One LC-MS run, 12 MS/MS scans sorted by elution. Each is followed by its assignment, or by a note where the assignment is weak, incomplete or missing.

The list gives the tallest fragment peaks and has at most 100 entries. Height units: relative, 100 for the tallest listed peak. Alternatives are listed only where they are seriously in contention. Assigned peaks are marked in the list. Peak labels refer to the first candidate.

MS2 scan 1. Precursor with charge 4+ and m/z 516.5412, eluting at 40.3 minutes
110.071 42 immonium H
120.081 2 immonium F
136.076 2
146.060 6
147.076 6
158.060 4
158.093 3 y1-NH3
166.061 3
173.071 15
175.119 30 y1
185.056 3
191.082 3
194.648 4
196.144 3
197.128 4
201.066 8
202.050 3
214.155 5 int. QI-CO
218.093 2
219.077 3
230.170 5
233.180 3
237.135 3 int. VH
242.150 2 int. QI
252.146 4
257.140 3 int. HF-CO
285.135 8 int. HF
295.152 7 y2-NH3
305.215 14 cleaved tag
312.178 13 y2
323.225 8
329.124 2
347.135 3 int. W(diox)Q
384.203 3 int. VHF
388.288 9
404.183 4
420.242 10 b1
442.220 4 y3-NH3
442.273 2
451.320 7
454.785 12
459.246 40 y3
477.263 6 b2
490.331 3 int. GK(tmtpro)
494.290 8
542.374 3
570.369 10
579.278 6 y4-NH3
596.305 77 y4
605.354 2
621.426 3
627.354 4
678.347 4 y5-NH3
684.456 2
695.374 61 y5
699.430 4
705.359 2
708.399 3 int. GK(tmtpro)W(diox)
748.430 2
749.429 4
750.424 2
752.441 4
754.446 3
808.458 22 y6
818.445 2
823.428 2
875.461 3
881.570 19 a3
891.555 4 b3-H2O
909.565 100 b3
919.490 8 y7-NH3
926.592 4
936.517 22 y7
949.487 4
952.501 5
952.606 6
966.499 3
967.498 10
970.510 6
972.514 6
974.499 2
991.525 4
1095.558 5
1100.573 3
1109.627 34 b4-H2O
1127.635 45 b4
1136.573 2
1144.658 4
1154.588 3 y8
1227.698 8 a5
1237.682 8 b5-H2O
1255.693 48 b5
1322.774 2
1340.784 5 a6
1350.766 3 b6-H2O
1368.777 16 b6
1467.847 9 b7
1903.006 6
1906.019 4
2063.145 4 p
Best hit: (tmtpro)-DGK(tmtpro)W(diox)QIVHFHR (90%)

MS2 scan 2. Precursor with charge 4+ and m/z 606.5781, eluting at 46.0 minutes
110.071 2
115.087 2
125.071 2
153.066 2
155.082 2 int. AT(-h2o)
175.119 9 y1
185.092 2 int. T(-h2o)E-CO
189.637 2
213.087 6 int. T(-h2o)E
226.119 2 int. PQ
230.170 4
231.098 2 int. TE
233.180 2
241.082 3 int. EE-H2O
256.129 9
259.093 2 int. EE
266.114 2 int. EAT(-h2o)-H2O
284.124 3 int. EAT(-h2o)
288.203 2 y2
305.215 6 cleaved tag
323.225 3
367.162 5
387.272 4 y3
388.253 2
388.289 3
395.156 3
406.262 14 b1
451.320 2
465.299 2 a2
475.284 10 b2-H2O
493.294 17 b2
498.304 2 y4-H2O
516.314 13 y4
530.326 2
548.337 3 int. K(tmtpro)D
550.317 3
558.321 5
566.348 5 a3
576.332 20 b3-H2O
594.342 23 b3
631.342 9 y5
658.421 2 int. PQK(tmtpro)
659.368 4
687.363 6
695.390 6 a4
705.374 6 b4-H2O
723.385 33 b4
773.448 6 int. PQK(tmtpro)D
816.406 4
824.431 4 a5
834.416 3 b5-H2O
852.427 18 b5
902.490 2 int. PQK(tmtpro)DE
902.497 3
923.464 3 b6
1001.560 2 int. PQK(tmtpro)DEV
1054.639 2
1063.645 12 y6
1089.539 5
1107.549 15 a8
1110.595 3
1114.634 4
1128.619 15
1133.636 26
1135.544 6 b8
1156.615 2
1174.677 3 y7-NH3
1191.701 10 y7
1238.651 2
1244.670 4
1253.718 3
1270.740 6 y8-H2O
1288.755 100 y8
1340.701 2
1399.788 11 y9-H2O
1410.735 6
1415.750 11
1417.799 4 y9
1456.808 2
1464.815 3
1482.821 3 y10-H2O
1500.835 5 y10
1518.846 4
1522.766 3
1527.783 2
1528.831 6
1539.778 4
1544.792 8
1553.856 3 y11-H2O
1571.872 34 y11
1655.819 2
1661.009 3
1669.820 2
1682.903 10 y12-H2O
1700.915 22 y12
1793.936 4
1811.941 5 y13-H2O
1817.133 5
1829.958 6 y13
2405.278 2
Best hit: (tmtpro)-TSTEEAT(-h2o)EPQK(tmtpro)DEVLR (75%) / (tmtpro)-TSTEEATE(-h2o)PQK(tmtpro)DEVLR (10%)
Same sequence; the site is what is uncertain.

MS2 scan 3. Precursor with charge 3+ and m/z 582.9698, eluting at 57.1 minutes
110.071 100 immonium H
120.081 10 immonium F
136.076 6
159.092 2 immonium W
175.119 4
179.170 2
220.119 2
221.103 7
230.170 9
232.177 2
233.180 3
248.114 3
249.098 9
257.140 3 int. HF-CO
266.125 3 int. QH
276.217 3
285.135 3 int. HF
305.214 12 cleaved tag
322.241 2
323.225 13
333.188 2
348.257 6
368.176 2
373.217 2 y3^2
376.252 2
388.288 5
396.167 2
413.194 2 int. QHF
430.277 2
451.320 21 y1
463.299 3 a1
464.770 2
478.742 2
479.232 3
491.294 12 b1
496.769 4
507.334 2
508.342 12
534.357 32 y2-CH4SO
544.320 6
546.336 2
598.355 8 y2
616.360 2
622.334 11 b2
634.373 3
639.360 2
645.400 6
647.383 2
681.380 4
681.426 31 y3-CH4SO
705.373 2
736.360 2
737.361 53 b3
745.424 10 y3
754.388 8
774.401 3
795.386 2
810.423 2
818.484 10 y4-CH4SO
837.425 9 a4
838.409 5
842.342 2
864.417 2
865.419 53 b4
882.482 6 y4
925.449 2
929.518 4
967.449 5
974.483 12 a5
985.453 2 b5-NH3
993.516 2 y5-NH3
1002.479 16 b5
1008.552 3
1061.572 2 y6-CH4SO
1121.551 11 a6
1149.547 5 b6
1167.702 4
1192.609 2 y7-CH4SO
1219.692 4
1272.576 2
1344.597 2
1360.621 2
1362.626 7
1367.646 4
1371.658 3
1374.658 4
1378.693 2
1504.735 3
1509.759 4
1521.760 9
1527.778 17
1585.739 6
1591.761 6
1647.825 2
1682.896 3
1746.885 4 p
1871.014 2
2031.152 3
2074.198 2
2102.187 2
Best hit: (tmtpro)-WMDQHFM(ox)K(tmtpro) (99%)

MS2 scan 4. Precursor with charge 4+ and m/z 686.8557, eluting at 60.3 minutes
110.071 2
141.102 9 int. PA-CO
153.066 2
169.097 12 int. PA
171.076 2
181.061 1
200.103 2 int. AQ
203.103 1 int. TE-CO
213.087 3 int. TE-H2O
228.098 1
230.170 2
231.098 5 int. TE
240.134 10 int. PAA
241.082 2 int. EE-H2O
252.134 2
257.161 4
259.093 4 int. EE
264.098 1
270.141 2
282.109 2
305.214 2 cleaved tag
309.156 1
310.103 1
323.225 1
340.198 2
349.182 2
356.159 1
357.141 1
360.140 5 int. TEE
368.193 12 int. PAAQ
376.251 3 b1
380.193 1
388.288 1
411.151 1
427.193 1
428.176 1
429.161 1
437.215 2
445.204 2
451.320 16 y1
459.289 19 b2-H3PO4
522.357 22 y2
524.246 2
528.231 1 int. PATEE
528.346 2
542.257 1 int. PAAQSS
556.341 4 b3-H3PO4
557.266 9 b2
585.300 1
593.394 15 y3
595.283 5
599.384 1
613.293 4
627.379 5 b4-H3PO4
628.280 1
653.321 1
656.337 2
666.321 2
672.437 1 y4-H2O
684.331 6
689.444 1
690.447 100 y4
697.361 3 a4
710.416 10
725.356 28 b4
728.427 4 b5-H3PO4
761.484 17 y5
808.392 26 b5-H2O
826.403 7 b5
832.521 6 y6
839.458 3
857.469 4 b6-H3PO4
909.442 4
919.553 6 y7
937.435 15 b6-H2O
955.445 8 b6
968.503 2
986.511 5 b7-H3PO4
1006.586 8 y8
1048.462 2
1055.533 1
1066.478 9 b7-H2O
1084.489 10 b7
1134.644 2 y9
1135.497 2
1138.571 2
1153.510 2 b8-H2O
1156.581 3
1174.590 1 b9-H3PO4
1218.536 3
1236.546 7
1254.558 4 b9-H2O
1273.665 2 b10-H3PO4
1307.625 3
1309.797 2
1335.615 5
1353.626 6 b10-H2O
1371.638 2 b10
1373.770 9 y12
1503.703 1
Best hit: (tmtpro)-AT(ph)PATEESTVPAAQSSAAPAAK(tmtpro) (99%)

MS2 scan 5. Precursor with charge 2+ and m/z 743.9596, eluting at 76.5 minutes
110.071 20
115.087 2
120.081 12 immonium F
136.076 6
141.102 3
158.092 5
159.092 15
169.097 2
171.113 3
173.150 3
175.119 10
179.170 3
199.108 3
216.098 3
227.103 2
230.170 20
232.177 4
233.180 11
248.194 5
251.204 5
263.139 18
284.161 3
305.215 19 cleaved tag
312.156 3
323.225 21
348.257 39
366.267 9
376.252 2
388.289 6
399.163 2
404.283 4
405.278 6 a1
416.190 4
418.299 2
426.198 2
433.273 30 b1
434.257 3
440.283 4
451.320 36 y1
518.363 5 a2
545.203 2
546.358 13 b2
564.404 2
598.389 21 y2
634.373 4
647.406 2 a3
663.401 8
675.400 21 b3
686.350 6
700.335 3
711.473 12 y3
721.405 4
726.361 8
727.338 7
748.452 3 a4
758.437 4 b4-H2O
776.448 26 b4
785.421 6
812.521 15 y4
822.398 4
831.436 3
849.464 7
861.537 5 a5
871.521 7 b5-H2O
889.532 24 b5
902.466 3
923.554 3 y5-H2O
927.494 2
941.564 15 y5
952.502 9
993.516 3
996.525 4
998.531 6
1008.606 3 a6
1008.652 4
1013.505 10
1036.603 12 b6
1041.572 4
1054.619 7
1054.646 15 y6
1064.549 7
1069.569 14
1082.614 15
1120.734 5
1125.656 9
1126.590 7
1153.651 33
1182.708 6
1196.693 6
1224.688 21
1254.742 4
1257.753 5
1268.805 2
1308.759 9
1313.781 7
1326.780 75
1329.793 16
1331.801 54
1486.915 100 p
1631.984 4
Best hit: (tmtpro)-QIETLFK(tmtpro) (99%)

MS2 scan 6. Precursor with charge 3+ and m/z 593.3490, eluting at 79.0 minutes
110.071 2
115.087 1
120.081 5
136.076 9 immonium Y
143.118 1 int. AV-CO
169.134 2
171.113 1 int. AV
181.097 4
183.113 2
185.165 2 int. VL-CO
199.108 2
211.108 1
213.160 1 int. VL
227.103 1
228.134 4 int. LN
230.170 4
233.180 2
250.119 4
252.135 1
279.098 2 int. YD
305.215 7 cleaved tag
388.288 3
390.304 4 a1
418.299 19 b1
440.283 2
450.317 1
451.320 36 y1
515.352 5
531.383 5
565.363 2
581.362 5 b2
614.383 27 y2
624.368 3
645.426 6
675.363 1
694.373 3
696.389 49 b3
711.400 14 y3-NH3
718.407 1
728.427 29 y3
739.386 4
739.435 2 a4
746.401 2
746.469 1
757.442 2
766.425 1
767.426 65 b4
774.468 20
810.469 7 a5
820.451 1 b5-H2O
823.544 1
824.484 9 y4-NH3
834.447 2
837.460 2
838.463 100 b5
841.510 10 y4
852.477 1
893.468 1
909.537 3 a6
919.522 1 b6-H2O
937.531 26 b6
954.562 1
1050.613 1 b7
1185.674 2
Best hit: (tmtpro)-IYDAAVLNYK(tmtpro) (99%)

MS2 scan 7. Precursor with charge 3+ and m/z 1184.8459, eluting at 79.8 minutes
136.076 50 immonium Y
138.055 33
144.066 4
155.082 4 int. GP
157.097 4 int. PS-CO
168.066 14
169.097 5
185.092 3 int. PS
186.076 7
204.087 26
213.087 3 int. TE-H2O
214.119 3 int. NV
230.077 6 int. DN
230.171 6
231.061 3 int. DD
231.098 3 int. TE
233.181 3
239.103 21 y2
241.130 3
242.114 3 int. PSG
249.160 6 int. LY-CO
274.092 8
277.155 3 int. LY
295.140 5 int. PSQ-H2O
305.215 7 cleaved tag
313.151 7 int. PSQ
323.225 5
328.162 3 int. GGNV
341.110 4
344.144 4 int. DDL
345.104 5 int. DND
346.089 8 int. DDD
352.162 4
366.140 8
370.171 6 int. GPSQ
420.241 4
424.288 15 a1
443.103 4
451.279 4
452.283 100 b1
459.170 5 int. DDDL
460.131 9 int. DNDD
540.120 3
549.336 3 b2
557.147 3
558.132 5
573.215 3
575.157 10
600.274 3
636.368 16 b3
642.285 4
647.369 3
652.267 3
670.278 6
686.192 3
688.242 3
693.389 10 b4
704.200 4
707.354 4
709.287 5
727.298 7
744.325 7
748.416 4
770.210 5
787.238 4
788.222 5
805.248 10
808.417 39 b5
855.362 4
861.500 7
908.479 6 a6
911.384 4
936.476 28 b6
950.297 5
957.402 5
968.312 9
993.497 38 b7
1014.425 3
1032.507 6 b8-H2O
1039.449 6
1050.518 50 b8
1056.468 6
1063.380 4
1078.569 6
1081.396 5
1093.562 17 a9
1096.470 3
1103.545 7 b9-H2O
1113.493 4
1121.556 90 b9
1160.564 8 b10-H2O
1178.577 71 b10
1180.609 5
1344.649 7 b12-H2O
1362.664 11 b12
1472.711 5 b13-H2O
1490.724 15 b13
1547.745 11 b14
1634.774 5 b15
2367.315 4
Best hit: (tmtpro)-FPSGN(deam)QGGAGPSQGSGGGTGGNVYTEDNDDDLYG (90%)

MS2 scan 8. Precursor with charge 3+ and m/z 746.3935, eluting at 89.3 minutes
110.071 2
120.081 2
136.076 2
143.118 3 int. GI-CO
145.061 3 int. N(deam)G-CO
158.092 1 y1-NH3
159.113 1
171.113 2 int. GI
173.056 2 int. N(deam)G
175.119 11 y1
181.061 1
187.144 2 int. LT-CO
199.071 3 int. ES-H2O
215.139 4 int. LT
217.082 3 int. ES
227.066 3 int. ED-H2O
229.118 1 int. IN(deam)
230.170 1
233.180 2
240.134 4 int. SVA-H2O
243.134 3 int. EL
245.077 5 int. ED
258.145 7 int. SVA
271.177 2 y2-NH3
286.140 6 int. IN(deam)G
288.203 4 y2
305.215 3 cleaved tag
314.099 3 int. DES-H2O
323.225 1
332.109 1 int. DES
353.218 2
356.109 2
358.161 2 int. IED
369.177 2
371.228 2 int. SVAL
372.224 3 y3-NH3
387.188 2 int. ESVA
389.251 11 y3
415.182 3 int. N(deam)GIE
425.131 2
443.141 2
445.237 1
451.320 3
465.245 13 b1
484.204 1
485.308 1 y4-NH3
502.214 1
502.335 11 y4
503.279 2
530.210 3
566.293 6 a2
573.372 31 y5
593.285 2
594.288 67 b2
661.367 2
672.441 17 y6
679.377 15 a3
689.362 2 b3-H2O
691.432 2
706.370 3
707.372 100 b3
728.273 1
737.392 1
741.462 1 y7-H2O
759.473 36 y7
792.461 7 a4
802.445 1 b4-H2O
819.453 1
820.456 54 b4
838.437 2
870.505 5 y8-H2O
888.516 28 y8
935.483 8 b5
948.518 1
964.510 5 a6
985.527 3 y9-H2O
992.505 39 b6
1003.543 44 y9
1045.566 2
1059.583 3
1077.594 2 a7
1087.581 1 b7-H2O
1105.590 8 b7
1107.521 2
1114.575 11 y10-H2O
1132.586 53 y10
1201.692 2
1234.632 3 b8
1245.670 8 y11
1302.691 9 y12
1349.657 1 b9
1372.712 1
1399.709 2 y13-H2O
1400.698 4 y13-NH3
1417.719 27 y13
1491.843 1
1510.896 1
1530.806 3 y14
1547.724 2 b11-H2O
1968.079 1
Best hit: (tmtpro)-C(cam)ELIN(deam)GIEDESVALTLR (99%)

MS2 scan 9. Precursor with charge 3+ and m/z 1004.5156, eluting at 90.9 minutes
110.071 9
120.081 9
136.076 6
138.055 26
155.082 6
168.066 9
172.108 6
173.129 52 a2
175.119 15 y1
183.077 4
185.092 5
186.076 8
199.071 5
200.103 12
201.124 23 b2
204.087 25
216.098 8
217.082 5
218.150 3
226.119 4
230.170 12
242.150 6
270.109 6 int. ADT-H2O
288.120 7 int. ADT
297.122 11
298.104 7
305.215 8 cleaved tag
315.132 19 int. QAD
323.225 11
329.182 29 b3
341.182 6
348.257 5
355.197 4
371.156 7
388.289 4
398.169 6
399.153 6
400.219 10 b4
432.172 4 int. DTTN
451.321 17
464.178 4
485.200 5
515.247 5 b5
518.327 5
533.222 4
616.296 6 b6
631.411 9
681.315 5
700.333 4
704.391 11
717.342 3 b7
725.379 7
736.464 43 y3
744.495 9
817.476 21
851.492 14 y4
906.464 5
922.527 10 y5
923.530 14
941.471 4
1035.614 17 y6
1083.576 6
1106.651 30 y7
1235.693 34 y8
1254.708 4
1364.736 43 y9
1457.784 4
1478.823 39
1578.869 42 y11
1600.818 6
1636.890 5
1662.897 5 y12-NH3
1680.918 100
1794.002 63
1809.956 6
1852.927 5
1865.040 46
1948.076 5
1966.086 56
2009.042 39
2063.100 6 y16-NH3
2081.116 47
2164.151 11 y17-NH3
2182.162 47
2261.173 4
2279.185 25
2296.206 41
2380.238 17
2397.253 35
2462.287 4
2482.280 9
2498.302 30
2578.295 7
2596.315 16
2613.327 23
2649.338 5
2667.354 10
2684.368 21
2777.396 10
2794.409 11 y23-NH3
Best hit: SLQADTTNTDTALTTLEEALADK(tmtpro)ER (99%)

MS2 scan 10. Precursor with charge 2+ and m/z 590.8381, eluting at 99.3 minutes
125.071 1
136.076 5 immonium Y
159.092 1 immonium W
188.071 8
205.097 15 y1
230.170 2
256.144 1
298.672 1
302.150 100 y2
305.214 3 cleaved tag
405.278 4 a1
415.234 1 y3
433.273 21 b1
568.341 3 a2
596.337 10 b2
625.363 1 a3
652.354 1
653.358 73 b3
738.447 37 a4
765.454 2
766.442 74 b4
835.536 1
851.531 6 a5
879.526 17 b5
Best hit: (tmtpro)-QYGIIPW (99%)

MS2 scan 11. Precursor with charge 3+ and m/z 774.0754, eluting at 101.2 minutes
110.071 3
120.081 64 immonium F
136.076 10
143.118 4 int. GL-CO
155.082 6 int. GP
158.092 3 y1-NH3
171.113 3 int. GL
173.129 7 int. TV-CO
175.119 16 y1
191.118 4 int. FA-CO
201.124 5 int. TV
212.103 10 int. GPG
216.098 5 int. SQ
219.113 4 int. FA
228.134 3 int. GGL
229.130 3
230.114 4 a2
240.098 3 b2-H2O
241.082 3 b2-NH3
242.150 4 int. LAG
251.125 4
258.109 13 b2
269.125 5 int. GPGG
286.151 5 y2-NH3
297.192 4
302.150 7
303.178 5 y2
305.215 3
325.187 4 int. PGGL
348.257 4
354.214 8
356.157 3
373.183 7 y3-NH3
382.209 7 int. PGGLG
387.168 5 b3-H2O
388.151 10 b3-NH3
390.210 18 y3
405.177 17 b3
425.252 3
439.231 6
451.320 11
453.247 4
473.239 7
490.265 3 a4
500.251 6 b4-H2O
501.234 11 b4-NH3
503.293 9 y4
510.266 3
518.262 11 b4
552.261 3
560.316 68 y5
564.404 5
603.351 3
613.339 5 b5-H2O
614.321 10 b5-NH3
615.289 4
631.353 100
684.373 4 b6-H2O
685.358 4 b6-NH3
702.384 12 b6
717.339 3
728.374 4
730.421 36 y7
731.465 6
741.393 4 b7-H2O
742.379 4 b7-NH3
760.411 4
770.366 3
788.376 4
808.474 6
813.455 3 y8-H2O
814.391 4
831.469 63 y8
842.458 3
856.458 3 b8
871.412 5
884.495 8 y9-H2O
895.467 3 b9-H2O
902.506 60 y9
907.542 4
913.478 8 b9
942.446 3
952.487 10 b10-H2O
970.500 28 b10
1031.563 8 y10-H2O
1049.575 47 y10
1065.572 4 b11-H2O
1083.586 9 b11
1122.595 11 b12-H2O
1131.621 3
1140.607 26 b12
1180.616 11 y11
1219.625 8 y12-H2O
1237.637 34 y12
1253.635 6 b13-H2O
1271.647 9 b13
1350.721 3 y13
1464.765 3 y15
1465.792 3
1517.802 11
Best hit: QEFLLAGPGGLGMFATVAGISQR (99%)

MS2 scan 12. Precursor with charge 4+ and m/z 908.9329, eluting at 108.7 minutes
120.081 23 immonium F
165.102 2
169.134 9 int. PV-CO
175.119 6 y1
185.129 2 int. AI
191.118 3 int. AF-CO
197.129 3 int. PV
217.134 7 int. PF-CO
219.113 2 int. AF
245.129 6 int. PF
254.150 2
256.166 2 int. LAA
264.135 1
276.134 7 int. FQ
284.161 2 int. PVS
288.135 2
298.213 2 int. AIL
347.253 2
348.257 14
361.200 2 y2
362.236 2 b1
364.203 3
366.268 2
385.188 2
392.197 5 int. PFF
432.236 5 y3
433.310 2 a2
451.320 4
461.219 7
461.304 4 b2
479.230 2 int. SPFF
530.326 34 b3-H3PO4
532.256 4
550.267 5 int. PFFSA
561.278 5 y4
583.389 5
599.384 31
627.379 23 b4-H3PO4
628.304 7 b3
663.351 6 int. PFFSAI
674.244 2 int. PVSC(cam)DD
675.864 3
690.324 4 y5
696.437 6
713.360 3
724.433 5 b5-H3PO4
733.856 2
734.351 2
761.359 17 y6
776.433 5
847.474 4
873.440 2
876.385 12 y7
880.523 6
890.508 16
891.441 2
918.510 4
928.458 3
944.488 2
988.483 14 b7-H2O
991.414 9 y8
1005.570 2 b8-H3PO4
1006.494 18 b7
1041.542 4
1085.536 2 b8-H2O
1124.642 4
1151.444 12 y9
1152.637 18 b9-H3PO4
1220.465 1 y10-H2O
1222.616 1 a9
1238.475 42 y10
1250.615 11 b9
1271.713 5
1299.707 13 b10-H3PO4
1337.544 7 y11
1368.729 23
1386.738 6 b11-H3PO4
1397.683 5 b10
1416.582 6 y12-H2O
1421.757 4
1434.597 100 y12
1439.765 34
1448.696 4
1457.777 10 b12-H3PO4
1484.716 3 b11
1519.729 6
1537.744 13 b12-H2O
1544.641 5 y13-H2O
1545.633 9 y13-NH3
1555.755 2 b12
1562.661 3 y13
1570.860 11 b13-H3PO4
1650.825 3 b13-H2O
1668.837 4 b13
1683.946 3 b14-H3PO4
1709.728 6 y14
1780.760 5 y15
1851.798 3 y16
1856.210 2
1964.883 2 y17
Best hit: (tmtpro)-GVS(ph)PPPSPFFSAILAAFQPVSC(cam)DDAEEAWR (99%)

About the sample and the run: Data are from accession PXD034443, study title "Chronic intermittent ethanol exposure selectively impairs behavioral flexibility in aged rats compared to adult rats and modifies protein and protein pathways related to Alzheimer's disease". Sample: Rattus norvegicus. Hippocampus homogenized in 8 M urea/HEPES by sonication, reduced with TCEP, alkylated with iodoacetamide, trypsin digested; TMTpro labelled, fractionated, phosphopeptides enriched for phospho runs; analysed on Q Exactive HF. The peptides result from digestion with trypsin. Mass spectrometer: Q Exactive HF.